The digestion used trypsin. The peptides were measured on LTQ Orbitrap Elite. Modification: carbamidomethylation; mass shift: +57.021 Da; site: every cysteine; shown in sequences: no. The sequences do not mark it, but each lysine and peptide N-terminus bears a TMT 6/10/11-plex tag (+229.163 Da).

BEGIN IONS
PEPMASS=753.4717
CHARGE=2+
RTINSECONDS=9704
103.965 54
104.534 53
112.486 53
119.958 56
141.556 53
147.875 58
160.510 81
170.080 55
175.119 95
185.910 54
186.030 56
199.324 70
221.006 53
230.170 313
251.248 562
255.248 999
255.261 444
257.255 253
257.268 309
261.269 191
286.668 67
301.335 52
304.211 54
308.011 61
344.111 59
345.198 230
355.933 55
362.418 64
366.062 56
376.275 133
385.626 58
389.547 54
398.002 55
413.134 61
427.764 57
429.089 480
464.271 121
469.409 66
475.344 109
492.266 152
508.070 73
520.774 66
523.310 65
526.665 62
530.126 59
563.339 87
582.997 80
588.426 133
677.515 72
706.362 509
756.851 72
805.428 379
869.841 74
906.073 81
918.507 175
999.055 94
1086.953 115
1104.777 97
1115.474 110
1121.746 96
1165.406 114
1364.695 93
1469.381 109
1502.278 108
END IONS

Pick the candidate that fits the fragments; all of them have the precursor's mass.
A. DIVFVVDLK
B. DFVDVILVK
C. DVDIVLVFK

B fits best.

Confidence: 99%
Fragment ions: b4 (706.362) | b5 (805.428) | whole tag (230.170) | b1 (345.198) | b6 (918.507) | b2 (492.266) | y3 (588.426) | y1 (376.275) | a2 (464.271) | y2 (475.344) | a3 (563.339)